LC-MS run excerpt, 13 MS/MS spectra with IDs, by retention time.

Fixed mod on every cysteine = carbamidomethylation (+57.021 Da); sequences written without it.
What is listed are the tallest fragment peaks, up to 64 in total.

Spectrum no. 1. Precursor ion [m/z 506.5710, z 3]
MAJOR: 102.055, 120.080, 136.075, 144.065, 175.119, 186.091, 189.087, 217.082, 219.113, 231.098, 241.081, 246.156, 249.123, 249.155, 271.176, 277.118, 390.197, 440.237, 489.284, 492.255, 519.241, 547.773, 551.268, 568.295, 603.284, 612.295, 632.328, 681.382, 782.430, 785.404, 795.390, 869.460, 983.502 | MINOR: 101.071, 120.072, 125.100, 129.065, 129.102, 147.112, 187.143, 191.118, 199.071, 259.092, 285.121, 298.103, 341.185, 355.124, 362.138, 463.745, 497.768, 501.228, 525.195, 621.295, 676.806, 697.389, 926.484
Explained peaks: y1 (175.119), y2 (246.156), y4 (440.237), y5 (568.295), y6 (681.382), y7 (782.430), y8 (869.460), y9 (926.484), y9++ (463.745), y10 (983.502), y10++ (492.255), y12++ (621.295), b2 (277.118), y5-NH3 (551.268), y11-H2O++ (547.773), y12-H2O++ (612.295), a2 (249.123), internal-ST (189.087), internal-EE-CO (231.098), internal-EE-H2O (241.081), internal-EE (259.092), Imm-Q (101.071), Imm-E (102.055), Imm-F (120.080)
Sequences that fit:
1. FEEEGGSTIQGHAR: secure, 99%
Error: +0.4 ppm | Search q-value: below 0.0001 | Stretches of unproven order: F1-E2, G11-H12

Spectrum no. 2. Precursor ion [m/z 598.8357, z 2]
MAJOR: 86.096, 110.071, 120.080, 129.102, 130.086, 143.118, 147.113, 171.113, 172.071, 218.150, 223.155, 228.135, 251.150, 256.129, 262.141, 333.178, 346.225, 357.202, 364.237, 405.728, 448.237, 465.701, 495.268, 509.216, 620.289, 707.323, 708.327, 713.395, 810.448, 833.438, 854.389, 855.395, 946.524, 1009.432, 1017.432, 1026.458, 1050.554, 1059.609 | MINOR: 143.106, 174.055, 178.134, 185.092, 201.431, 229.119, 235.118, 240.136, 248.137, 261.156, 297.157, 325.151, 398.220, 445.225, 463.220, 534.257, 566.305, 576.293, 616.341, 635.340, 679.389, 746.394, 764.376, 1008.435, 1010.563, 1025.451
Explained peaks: y1 (147.113), y2 (262.141), y4 (448.237), y5 (576.293), y7 (746.394), y8 (833.438), y9 (946.524), y10 (1059.609), b2 (251.150), b3 (364.237), b10 (1050.554), y1-H2O (129.102), y1-NH3 (130.086), b3-H2O (346.225), a2 (223.155), Imm-L/I (86.096), Imm-H (110.071)
Sequences that fit:
1. HLISGLQSVDK: secure, 99%
Error: +0.6 ppm | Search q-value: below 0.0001 | Stretches of unproven order: G5-L6, S8-V9
Likely also present: GLGNFSSAEDAK, charge 2, m/z 598.28; its peaks: b2 (171.113), y2 (218.150), b3 (228.135), y3 (333.178), y6 (620.289), y7 (707.323), y8 (854.389), y10 (1025.451)

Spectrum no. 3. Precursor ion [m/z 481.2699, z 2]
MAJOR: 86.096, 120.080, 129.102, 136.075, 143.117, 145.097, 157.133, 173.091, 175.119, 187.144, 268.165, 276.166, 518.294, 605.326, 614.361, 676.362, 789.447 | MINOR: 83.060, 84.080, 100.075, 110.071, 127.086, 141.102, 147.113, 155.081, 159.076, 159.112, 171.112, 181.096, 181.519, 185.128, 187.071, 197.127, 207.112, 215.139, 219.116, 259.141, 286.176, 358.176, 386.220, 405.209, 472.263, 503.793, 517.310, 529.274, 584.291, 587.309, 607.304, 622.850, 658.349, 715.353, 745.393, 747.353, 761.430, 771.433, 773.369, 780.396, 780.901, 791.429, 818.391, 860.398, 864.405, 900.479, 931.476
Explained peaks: y1 (175.119), y2 (276.166), y3 (405.209), y4 (518.294), y5 (605.326), y6 (676.362), y7 (789.447), b2 (173.091), b3 (286.176), y2-NH3 (259.141), y5-H2O (587.309), y6-H2O (658.349), y7-H2O (771.433), y7-H2O++ (386.220), b2-H2O (155.081), b3-H2O (268.165), a2 (145.097), precursor-H2O++ (472.263), internal-LA-CO (157.133), internal-AS (159.076), internal-LA (185.128), internal-TL-CO (187.144), internal-TL-H2O (197.127), internal-TL (215.139), Imm-L/I (86.096)
Sequences that fit:
1. ATLASLETR: secure, 99%
Error: +1.3 ppm | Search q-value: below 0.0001 | Stretches of unproven order: A1-T2
Likely also present: VASVM[Oxidation]KPLM[Oxidation]IAYGHQSR, charge 4, m/z 480.75; its peaks: b2 (171.112), y5 (584.291), y6 (747.353), y7 (818.391), y8 (931.476)

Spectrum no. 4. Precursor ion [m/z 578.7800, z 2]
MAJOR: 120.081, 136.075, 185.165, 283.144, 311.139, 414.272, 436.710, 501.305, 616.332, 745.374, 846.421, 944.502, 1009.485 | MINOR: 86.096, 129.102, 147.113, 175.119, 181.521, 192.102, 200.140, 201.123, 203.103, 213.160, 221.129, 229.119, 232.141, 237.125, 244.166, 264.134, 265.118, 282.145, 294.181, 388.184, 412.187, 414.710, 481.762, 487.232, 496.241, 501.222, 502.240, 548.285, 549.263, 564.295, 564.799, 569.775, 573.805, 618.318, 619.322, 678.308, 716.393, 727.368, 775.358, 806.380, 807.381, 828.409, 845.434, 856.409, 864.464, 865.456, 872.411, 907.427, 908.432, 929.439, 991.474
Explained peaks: y1 (147.113), y4 (414.272), y7 (745.374), y8 (846.421), y9 (1009.485), b2 (311.139), b3 (412.187), y1-H2O (129.102), y7-H2O (727.368), y8-H2O (828.409), y8-H2O++ (414.710), y9-H2O (991.474), y9-H2O++ (496.241), a2 (283.144), precursor-H2O++ (569.775), internal-YT-CO (237.125), internal-YT (265.118), Imm-L/I (86.096), Imm-F (120.081), Imm-Y (136.075)
Sequences that fit:
1. FYTDDTPGLK: secure, 99%
Error: +0.6 ppm | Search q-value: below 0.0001 | Stretches of unproven order: D4-T6, P7-L9

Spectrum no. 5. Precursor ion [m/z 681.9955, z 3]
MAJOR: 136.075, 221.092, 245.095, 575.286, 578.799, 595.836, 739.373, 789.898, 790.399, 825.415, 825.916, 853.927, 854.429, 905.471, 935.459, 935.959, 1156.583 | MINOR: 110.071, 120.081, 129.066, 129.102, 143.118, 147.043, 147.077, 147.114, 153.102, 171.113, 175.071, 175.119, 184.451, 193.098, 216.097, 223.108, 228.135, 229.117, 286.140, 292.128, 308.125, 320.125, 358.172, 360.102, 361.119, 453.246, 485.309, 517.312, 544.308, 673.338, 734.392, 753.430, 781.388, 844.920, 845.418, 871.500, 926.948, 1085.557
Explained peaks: y1 (175.119), y5 (517.312), y9 (871.500), y11++ (595.836), y14++ (739.373), y15++ (789.898), y16++ (825.415), y17++ (853.927), y18++ (935.459), b2 (175.071), y15-NH3++ (781.388), y17-H2O++ (844.920), y17-NH3++ (845.418), y18-NH3++ (926.948), b3-H2O (320.125), a2 (147.077), internal-GA (129.066), internal-YG-CO (193.098), internal-YG (221.092), internal-YGA (292.128), internal-SYG (308.125), Imm-Y (136.075), y15++ isotope (790.399), y16++ isotope (825.916), y17++ isotope (854.429), y18++ isotope (935.959)
Sequences that fit:
1. SSYGATDGDYRGPLSGSVVR: probable, 90%
Error: -0.5 ppm | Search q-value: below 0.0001 | Stretches of unproven order: D7-D9, Y10-R11, G12-S15, G16-V19

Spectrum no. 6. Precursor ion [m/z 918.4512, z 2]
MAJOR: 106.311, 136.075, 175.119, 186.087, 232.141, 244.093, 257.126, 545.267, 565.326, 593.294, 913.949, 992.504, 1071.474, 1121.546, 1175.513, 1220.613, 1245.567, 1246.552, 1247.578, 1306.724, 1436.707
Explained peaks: y1 (175.119), y5 (593.294), y9 (992.504), y10 (1121.546), y11 (1220.613), b2 (186.087)
Sequences that fit:
1. GQTLSEVEGTLQETSTR: probable, 90%
Error: -1.6 ppm | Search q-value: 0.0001 | Stretches of unproven order: G1-Q2, T3-E6, G9-Q12, E13-T16

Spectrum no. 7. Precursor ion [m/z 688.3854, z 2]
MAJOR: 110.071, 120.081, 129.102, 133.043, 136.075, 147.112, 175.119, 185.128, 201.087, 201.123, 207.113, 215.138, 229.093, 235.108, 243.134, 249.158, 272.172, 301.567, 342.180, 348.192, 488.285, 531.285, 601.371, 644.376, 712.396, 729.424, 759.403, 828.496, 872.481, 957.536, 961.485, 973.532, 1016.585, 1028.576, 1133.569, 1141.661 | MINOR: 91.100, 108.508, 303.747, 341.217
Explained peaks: y1 (147.112), y4 (488.285), y5 (601.371), y6 (729.424), y7 (828.496), y8 (957.536), y9 (1028.576), y10 (1141.661), b2 (235.108), b3 (348.192), y1-H2O (129.102), y6-NH3 (712.396), a2 (207.113), internal-IA (185.128), internal-AE (201.087), internal-NN (229.093), internal-VQL (341.217), internal-LNN (342.180), Imm-Y (136.075)
Sequences that fit:
1. AYIAEVQLNNLK: secure, 99%
Error: +4.0 ppm | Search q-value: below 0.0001 | Stretches of unproven order: A1-Y2, N9-L11

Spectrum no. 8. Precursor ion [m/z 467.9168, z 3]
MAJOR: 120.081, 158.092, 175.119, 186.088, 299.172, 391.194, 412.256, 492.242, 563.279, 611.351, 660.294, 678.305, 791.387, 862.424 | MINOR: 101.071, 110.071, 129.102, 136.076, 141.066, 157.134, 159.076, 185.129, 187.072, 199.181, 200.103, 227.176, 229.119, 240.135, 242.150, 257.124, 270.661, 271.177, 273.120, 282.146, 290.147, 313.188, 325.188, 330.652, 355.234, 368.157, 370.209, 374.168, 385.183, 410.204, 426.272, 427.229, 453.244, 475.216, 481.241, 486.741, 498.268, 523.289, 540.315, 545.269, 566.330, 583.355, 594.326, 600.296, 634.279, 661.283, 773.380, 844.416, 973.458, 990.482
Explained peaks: y1 (175.119), y2 (290.147), y3 (391.194), y4 (492.242), y5 (563.279), y5++ (282.146), y6 (678.305), y7 (791.387), y8 (862.424), y9 (990.482), b2 (186.088), b3 (299.172), b4 (412.256), b5 (540.315), b6 (611.351), y2-NH3 (273.120), y3-NH3 (374.168), y4-NH3 (475.216), y5-H2O (545.269), y6-H2O (660.294), y6-NH3 (661.283), y6-H2O++ (330.652), y7-H2O (773.380), y8-H2O (844.416), y9-NH3 (973.458), y9-H2O++ (486.741), b5-NH3 (523.289), b6-NH3 (594.326), a2 (158.092), a3 (271.177), a6 (583.355), internal-AI-CO (157.134), internal-DA-CO (159.076), internal-AI (185.129), internal-DA (187.072), internal-II-CO (199.181), internal-QA (200.103), internal-II (227.176), internal-ID (229.119), internal-IQ (242.150), internal-IQA (313.188), internal-IIQ (355.234), internal-AIIQ (426.272), Imm-Q (101.071)
Sequences that fit:
1. NAIIQAIDATTDR: secure, 99%
Error: +1.9 ppm | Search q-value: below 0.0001 | Stretches of unproven order: N1-A2

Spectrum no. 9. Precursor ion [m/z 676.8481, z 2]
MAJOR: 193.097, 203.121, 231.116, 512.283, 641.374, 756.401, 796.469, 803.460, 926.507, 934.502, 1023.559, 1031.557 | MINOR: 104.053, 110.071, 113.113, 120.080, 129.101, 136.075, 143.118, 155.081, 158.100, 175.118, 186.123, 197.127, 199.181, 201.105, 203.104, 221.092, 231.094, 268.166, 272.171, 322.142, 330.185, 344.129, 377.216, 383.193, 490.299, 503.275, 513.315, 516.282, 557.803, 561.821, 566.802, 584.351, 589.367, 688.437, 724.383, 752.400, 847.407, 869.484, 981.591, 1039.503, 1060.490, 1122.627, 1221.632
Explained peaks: y1 (175.118), y3 (377.216), y4 (490.299), y5 (589.367), y6 (688.437), y7 (803.460), y8 (934.502), y9 (1031.557), y9++ (516.282), y10++ (566.802), b2 (221.092), b3 (322.142), y10-H2O++ (557.803), a2 (193.097), internal-PMD (344.129), Imm-M (104.053), Imm-Y (136.075)
Sequences that fit:
1. GYTPMDVVLTTR: secure, 99%
Error: +0.8 ppm | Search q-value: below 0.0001 | Stretches of unproven order: G1-Y2

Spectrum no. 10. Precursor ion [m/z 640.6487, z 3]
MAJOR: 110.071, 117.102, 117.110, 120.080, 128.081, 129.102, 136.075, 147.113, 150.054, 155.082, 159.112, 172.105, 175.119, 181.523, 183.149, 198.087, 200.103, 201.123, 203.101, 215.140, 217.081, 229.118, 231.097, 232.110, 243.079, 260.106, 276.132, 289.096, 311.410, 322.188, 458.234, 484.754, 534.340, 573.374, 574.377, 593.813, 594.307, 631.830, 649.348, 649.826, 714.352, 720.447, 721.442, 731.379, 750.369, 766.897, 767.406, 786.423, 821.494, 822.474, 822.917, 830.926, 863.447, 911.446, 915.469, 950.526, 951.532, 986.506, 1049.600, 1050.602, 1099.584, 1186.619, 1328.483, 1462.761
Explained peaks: y1 (175.119), y2 (322.188), y4 (534.340), y6 (786.423), y7 (915.469), y7++ (458.234), y8 (986.506), y9 (1099.584), y10 (1186.619), y10++ (593.813), y12++ (731.379), y13++ (766.897), y14++ (830.926), b2 (260.106), y8-H2O++ (484.754), a2 (232.110), Imm-H (110.071), Imm-F (120.080)
Sequences that fit:
1. VCQAFQSLAEHDLVFR: probable, 90%
Error: -6.1 ppm | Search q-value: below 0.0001 | Stretches of unproven order: V1-C2, F5-Q6, H11-D12, L13-V14

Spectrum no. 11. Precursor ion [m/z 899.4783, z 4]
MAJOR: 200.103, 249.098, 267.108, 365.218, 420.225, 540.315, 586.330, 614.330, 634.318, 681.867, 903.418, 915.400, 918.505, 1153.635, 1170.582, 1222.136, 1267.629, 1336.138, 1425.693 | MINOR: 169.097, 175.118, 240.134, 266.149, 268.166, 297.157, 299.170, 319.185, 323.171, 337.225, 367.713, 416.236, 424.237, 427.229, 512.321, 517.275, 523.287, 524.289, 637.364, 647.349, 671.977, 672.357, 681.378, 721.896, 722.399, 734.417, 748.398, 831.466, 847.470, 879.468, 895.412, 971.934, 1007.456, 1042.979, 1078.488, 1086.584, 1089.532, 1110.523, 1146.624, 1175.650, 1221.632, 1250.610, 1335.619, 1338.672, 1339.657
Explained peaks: y1 (175.118), y8 (903.418), y11 (1170.582), y12 (1267.629), y12++ (634.318), y13 (1338.672), y14 (1425.693), y25++ (1221.632), b2 (200.103), b3 (299.170), b4 (427.229), b5 (540.315), b6 (637.364), b7 (734.417), b8 (831.466), b11 (1153.635), y12-NH3 (1250.610), b5-NH3 (523.287), a5 (512.321), internal-PA (169.097), internal-APA (240.134), internal-PPA (266.149), internal-PAV (268.166), internal-PPQ (323.171), internal-PPAV (365.218), internal-PPPQ (420.225), internal-PPPPQ (517.275), internal-PPPPPQ (614.330), y25++ isotope (1222.136)
Sequences that fit:
1. AQVQLPPPPPQPPAPAVNTVAVSAPPAVPASTNEER: probable, 90%
Error: -0.0 ppm | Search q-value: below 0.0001 | Stretches of unproven order: A1-Q2, P9-Q11, P12-V22, P26-V28, P29-E35

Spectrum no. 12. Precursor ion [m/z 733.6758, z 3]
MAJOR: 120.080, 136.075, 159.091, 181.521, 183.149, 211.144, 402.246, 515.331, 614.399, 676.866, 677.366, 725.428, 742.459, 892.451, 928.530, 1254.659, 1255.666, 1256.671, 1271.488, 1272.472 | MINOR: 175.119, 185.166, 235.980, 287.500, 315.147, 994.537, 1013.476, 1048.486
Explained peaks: y1 (175.119), y3 (402.246), y4 (515.331), y5 (614.399), y6 (742.459), y7 (928.530), b10 (1271.488), y6-NH3 (725.428), internal-WQ (315.147), Imm-F (120.080), Imm-Y (136.075), Imm-W (159.091)
Sequences that fit:
1. NDM[Oxidation]DQHYGFFWQVIINR: probable, 90%
Error: +2.4 ppm | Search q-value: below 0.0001 | Stretches of unproven order: N1-F10, I15-N16

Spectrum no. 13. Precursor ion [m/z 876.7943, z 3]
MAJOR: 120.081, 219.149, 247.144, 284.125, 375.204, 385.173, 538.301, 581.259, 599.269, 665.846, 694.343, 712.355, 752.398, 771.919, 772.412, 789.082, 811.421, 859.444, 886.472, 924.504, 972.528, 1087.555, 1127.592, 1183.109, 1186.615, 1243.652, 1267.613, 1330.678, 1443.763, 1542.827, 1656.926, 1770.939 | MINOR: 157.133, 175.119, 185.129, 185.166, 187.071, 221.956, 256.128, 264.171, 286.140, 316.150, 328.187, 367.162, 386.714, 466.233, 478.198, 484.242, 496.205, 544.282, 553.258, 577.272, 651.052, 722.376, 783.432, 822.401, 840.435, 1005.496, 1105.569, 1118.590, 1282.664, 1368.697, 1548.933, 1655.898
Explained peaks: y1 (175.119), y4 (538.301), y6 (772.412), y6++ (386.714), y7 (859.444), y8 (972.528), y9 (1087.555), y9++ (544.282), y10 (1186.615), y11 (1243.652), y12 (1330.678), y12++ (665.846), y13 (1443.763), y13++ (722.376), y14 (1542.827), y14++ (771.919), y15 (1655.898), y16 (1770.939), b2 (247.144), b3 (375.204), y22-NH3++ (1183.109), b8-H2O (840.435), b13-NH3 (1368.697), a2 (219.149), internal-GE (187.071), internal-PGE (284.125), internal-TVD (316.150), internal-VDI (328.187), internal-PGET (385.173), internal-PGETV (484.242), internal-PGETVD (599.269), Imm-F (120.081)
Sequences that fit:
1. FVQPGETVDIVISGVDLSPHYSLR: secure, 99%
Error: +0.6 ppm | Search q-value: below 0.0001 | Stretches of unproven order: F1-V2, P4-V8, P19-H20, Y21-L23

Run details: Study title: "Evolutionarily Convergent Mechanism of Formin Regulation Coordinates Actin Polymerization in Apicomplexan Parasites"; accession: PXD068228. Sample species: Toxoplasma gondii ME49. Bead-bound proteins boiled in reducing buffer, partly separated on 12% Bis-Tris gel, Coomassie-stained, excised, reduced, alkylated, trypsin-digested in gel; 2 h C18 nanoLC on Orbitrap Eclipse, data-dependent HCD MS2. Conditions of this sample: strain: ME49; extract: in-gel tryptic digest. For digestion, trypsin was used. Analysis was carried out on Orbitrap Eclipse.